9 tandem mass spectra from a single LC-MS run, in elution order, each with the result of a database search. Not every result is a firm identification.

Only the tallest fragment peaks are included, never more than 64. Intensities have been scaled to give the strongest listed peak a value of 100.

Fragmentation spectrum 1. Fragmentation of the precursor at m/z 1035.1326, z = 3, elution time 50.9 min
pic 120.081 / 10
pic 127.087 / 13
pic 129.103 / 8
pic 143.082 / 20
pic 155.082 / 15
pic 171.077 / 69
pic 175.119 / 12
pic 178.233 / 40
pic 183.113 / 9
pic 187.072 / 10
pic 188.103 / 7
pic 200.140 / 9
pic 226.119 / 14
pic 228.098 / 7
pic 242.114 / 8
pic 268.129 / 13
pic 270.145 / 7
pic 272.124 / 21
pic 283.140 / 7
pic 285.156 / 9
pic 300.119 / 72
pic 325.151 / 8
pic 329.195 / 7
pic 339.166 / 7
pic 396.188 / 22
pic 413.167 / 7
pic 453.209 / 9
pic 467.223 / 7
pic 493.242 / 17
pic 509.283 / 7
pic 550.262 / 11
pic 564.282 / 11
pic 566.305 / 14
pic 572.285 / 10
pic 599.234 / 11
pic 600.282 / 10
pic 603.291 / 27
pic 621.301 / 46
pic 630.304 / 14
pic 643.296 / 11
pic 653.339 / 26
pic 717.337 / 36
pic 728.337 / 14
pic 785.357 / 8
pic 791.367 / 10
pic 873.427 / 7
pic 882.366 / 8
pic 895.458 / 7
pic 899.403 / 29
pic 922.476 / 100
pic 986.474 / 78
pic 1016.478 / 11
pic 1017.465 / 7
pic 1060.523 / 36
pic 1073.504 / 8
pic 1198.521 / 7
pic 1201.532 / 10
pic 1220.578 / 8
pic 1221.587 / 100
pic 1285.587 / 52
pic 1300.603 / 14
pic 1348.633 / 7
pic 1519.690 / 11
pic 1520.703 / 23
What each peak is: 120.081 is immonium F; 127.087 is a_2; 155.082 is b_2; 175.119 is y_1; 226.119 is GPA internal; 242.114 is GAP[Oxidation] internal; 268.129 is b_3; 270.145 is P[Oxidation]GV internal; 283.140 is GPQ internal; 300.119 is P[Oxidation]GE internal; 325.151 is b_4; 329.195 is y_3; 339.166 is P[Oxidation]GPA internal; 396.188 is P[Oxidation]GPQ internal; 413.167 is P[Oxidation]GEP[Oxidation] internal; 453.209 is P[Oxidation]GPQG internal; 467.223 is P[Oxidation]GPAGA internal; 493.242 is b_6; 550.262 is b_7; 599.234 is P[Oxidation]GEP[Oxidation]GE internal; 600.282 is P[Oxidation]GPQGF internal; 603.291 is b_8-H2O; 621.301 is b_8; 630.304 is y_6; 643.296 is y_13²⁺; 717.337 is y_7; 791.367 is b_10; 873.427 is y_9; 986.474 is y_10; 1016.478 is b_12; 1073.504 is b_13; 1220.578 is b_14; 1285.587 is y_13; 1348.633 is b_15; 1519.690 is b_17
Possible peptides:
1. GPP[Oxidation]GPAGAP[Oxidation]GPQGFQGNP[Oxidation]GEP[Oxidation]GEP[Oxidation]GVSGP[Oxidation]MGPR | favoured, 65%
2. GP[Oxidation]PGPAGAP[Oxidation]GPQGFQGNP[Oxidation]GEP[Oxidation]GEP[Oxidation]GVSGPM[Oxidation]GPR | outside chance, 5%
Too few site-determining ions to place the modification firmly.

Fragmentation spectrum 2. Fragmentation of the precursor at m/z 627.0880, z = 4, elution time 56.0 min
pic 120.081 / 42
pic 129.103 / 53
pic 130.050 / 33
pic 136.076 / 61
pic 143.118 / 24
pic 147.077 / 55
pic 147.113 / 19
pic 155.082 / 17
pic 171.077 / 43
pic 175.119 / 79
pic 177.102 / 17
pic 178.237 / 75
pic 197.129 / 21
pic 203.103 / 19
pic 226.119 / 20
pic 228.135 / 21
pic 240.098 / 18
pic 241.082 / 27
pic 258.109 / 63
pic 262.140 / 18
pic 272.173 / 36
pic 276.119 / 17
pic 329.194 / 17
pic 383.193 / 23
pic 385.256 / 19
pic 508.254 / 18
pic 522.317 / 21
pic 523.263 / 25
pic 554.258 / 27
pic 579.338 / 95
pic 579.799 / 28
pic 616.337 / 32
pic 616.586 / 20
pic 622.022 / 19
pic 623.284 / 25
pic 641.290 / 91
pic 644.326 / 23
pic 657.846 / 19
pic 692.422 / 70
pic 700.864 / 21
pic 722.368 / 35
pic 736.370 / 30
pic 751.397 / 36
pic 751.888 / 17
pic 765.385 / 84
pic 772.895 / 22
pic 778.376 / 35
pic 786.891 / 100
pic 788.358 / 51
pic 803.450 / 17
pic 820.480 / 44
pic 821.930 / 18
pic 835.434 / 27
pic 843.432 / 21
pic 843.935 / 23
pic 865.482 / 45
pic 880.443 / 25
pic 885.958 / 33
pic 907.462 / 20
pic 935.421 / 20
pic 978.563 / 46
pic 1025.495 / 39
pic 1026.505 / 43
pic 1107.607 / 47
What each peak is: 136.076 is immonium Y; 175.119 is y_1; 272.173 is y_2; 385.256 is y_3; 522.317 is y_4; 579.338 is y_5; 579.799 is b_9²⁺; 657.846 is b_11²⁺; 692.422 is y_6; 722.368 is b_12²⁺; 778.376 is b_13-NH3²⁺; 786.891 is b_13²⁺; 803.450 is y_7-NH3; 820.480 is y_7; 843.432 is b_14²⁺; 843.935 is b_14²⁺+i; 907.462 is b_15²⁺
Possible peptides:
1. [Carbamyl]-HRPRPYPPNVGEEIQIGHIPR | favoured, 70%

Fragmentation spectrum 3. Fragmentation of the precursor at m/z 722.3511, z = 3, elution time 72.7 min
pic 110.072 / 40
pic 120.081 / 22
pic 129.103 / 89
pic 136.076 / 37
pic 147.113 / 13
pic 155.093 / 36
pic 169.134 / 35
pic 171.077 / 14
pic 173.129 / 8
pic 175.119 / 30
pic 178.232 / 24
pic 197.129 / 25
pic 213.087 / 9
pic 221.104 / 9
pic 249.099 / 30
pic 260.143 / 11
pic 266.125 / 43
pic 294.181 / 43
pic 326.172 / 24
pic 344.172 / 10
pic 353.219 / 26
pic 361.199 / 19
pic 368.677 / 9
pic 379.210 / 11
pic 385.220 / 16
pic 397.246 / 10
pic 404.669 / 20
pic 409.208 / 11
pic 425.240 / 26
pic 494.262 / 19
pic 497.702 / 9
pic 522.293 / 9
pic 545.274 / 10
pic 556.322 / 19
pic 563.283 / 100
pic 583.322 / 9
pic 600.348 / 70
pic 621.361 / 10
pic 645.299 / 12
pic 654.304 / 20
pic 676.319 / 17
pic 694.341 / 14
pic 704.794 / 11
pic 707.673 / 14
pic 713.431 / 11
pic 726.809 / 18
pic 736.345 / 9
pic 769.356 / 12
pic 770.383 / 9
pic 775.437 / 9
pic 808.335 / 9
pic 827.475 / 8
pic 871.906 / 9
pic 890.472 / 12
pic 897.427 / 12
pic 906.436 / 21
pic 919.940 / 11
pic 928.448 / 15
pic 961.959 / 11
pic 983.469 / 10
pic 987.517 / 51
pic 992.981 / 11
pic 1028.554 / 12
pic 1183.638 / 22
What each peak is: 110.072 is immonium H; 136.076 is immonium Y; 175.119 is y_1; 249.099 is b_2-NH3; 266.125 is b_2; 361.199 is b_3-H2O; 379.210 is b_3; 385.220 is y_3-NH3; 583.322 is y_5-NH3; 600.348 is y_5; 713.431 is y_6; 726.809 is b_12²⁺; 770.383 is b_6; 827.475 is y_7; 1028.554 is y_9
Possible peptides:
1. HQLYIDETVNSNIPTNLR with a potassium ion in place of a proton (+37.956 Da) (unlocalised) | uncertain, 40%

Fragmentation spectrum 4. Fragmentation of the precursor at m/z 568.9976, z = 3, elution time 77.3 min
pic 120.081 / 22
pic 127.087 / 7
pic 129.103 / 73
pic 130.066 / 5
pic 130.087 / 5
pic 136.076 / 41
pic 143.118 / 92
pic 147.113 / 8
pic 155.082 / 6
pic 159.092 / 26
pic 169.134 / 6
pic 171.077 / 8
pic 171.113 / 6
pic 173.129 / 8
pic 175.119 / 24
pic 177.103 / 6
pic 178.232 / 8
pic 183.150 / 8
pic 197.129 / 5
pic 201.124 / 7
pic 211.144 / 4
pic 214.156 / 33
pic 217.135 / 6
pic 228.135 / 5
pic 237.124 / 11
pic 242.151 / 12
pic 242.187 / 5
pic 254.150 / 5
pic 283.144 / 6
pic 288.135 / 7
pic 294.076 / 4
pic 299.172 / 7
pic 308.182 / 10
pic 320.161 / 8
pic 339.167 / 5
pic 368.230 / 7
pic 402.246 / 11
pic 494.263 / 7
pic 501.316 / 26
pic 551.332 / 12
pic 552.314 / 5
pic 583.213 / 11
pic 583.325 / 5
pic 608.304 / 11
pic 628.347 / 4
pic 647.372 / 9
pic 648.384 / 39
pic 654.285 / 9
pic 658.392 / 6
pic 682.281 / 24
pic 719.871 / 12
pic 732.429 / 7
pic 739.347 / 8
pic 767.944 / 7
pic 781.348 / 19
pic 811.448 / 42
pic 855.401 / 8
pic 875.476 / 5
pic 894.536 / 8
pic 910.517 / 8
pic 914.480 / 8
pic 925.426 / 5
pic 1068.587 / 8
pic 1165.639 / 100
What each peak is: 120.081 is immonium F; 127.087 is PG-CO internal; 136.076 is immonium Y; 143.118 is a_1; 155.082 is PG internal; 171.113 is b_1; 173.129 is TV-CO internal; 175.119 is y_1; 201.124 is TV internal; 214.156 is a_2; 228.135 is VQ internal; 242.151 is b_2; 242.187 is LK internal; 299.172 is b_3; 402.246 is y_3; 501.316 is y_4; 583.325 is y_10²⁺; 647.372 is y_11²⁺; 648.384 is y_5; 732.429 is y_13²⁺; 767.944 is y_14²⁺; 811.448 is y_6; 894.536 is b_9; 910.517 is y_7; 1068.587 is y_9; 1165.639 is y_10
Possible peptides:
1. [Carbamidomethyl]-LAGLKPGTVYFVQVR | probable, 85%

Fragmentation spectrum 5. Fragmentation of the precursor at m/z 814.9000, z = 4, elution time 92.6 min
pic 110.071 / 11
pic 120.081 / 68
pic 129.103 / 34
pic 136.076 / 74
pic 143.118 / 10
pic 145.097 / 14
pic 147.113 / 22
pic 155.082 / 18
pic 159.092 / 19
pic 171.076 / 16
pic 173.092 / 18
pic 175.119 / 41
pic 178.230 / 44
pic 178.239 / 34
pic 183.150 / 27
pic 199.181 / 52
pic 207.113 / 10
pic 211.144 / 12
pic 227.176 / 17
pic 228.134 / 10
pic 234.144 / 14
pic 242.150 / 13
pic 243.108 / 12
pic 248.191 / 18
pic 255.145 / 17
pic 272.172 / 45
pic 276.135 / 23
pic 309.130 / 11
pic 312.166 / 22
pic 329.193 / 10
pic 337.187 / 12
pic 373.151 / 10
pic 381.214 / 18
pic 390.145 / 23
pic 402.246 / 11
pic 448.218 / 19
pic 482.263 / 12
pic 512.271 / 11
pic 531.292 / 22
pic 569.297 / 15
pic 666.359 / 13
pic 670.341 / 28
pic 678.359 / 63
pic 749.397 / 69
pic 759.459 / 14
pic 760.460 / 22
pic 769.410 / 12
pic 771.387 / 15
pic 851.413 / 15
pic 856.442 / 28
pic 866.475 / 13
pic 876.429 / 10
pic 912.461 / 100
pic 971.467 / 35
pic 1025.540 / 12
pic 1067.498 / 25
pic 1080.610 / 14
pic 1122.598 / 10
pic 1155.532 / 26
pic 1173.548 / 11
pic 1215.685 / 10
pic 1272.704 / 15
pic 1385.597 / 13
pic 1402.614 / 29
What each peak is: 120.081 is immonium F; 136.076 is immonium Y; 145.097 is a_2; 155.082 is b_2-H2O; 173.092 is b_2; 175.119 is y_1; 402.246 is y_3; 448.218 is b_4; 531.292 is y_4; 678.359 is y_5; 749.397 is y_6; 912.461 is y_7; 1025.540 is y_8; 1067.498 is b_20²⁺; 1122.598 is y_9
Possible peptides:
1. TAFQISM[Oxidation]AKPRPNSAEESN[Deamidated]GPIYAFENLR isolated at M+1 | favoured, 70%
2. TAFQISM[Oxidation]AKPRPN[Deamidated]SAEESNGPIYAFENLR isolated at M+1 | outside chance, 20%

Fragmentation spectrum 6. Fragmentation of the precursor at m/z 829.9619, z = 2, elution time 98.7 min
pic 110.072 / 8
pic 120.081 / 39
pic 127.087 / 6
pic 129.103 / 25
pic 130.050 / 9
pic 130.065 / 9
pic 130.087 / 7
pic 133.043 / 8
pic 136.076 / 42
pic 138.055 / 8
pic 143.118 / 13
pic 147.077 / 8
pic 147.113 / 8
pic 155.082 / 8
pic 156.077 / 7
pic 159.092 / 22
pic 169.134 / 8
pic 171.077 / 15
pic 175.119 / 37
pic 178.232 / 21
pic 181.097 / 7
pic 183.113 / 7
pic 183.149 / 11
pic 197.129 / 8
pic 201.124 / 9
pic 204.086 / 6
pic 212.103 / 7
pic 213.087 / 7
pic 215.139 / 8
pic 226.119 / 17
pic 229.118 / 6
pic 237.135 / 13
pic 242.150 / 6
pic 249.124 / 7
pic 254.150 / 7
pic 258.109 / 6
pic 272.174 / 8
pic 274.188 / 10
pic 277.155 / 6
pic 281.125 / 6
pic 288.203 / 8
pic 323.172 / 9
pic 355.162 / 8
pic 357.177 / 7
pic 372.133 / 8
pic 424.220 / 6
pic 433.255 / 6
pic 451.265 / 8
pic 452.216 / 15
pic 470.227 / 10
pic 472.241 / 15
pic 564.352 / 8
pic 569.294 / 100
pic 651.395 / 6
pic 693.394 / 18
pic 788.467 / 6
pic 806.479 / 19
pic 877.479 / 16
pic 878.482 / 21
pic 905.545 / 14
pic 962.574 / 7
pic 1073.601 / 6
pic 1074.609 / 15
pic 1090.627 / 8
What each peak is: 110.072 is immonium H; 229.118 is y_2-H2O; 237.135 is b_2; 323.172 is QPP internal; 355.162 is PQE internal; 357.177 is y_3-H2O; 433.255 is b_4-H2O; 451.265 is b_4; 452.216 is PPQE internal; 472.241 is y_4; 564.352 is b_5; 569.294 is y_5; 693.394 is b_6; 788.467 is b_7-H2O; 806.479 is b_7; 905.545 is b_8; 962.574 is b_9; 1073.601 is b_10-NH3; 1090.627 is b_10
Possible peptides:
1. HVTIIELVGQPPQEV | secure, 99%

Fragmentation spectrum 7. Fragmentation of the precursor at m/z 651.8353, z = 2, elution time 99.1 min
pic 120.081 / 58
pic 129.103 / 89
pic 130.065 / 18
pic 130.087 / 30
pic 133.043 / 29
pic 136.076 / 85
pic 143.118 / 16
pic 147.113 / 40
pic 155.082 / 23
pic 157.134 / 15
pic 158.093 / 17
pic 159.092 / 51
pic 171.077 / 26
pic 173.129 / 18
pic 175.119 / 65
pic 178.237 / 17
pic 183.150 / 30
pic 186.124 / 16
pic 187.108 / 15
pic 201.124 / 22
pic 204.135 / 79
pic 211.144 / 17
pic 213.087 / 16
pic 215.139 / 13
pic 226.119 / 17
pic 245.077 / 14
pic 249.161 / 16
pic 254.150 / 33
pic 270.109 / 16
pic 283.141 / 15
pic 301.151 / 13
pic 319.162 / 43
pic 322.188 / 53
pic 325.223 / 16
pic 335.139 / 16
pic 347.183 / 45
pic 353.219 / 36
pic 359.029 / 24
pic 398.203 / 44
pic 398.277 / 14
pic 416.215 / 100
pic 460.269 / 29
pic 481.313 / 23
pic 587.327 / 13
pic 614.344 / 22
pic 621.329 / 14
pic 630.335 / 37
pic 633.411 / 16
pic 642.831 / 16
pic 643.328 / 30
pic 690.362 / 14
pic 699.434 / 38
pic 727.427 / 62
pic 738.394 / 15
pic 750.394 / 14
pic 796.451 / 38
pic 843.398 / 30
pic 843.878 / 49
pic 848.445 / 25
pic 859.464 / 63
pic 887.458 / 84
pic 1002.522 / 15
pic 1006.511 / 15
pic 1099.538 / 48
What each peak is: 120.081 is immonium F; 129.103 is y_1-H2O; 130.087 is y_1-NH3; 133.043 is immonium C(cam); 147.113 is y_1; 186.124 is y_2-H2O; 187.108 is y_2-NH3; 204.135 is y_2; 270.109 is PDG internal; 301.151 is y_3-H2O; 319.162 is y_3; 347.183 is b_2; 398.203 is y_4-H2O; 416.215 is y_4; 460.269 is b_3; 614.344 is b_5; 642.831 is precursor-H2O²⁺; 643.328 is precursor-NH3²⁺; 699.434 is a_6; 727.427 is b_6; 843.398 is y_8; 859.464 is a_7; 887.458 is b_7; 1099.538 is b_9
Possible peptides:
1. [Carbamyl]-FRIPGLC[Carbamidomethyl]PDGK | probable, 85%

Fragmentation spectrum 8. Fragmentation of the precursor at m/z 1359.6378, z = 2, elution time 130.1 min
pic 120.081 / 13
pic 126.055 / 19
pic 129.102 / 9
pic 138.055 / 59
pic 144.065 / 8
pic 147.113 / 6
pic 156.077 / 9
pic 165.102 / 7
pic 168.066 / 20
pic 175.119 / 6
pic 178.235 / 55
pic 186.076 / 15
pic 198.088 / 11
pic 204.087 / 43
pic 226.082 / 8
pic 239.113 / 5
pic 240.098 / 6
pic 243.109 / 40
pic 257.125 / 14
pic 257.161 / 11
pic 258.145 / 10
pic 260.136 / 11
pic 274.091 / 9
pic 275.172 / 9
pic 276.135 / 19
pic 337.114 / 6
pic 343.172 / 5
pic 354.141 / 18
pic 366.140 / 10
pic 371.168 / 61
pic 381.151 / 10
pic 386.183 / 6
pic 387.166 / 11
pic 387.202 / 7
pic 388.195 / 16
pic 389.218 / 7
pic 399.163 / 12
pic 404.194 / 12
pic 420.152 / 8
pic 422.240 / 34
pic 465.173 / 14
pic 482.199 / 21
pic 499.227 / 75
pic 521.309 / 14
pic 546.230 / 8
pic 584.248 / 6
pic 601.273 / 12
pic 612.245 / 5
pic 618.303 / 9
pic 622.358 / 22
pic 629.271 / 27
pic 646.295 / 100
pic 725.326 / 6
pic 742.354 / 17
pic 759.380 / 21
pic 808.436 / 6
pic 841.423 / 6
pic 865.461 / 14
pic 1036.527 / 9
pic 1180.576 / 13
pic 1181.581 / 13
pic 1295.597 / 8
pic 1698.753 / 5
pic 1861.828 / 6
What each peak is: 120.081 is immonium F; 129.102 is y_1-H2O; 147.113 is y_1; 226.082 is b_2-NH3; 243.109 is b_2; 257.125 is QQ internal; 257.161 is y_2-H2O; 258.145 is y_2-NH3; 275.172 is y_2; 276.135 is QF internal; 343.172 is a_3; 354.141 is b_3-NH3; 371.168 is b_3; 387.202 is WTV internal; 389.218 is QFL internal; 404.194 is QQF internal; 422.240 is y_3; 482.199 is b_4-NH3; 499.227 is b_4; 521.309 is y_4; 618.303 is a_5; 622.358 is y_5; 629.271 is b_5-NH3; 646.295 is b_5; 742.354 is b_6-NH3; 759.380 is b_6; 808.436 is y_6; 841.423 is b_7-NH3; 865.461 is y_7; 1036.527 is y_9; 1180.576 is y_11; 1181.581 is y_11+i; 1295.597 is y_12
Possible peptides:
1. [Carbamidomethyl]-ANQQFLVYC[Carbamidomethyl]EIDGSGNGWTVFQK | uncertain, 60%

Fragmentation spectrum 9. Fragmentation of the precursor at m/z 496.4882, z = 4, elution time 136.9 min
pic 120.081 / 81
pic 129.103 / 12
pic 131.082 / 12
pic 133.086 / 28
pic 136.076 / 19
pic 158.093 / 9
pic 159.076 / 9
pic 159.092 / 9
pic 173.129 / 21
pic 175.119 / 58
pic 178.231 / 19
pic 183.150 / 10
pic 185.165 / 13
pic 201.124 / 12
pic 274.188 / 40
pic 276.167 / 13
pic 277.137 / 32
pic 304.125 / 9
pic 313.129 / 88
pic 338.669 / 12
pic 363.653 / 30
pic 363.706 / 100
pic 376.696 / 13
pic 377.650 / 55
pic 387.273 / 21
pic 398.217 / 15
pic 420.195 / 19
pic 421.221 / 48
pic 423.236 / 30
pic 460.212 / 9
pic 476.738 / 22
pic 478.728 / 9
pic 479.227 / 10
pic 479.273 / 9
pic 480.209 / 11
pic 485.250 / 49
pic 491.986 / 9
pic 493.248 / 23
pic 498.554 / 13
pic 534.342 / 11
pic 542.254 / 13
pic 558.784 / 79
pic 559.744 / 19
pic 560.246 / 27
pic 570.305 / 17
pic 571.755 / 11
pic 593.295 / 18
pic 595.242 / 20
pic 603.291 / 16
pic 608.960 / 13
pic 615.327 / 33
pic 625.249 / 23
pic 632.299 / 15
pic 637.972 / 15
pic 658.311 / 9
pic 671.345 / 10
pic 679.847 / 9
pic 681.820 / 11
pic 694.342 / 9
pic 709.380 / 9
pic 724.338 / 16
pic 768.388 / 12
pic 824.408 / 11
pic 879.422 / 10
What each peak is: 120.081 is immonium F; 131.082 is a_2; 158.093 is y_1-NH3; 159.076 is b_2; 173.129 is SI-CO internal; 175.119 is y_1; 201.124 is SI internal; 276.167 is y_2; 363.706 is y_5²⁺; 421.221 is y_6²⁺; 423.236 is y_3; 476.738 is y_7-NH3²⁺; 478.728 is y_15⁴⁺; 485.250 is y_7²⁺; 491.986 is precursor-H2O⁴⁺; 542.254 is y_12³⁺; 558.784 is y_8²⁺; 570.305 is y_4; 608.960 is y_14³⁺; 615.327 is y_9²⁺; 625.249 is b_6; 637.972 is y_15³⁺; 679.847 is y_10²⁺; 709.380 is y_5-NH3; 824.408 is y_6-NH3
Possible peptides:
1. ASSIIDELFQDRFFTR with a calcium ion in place of two protons (+37.947 Da) (unlocalised) | probable, 90%

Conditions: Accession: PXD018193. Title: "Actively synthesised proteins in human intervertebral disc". Derived from Homo sapiens. The sample: material: nucleus pulposus; treatment: ex vivo explant culture with heavy arginine and lysine in hypoxia (1% oxygen); time: 7 days; medium: arginine- and lysine-free alpha-MEM with 10% dialysed FBS, Arg6 and Lys4. Digestion was done with trypsin. Mass spectrometer Orbitrap Fusion Lumos, fragmentation HCD.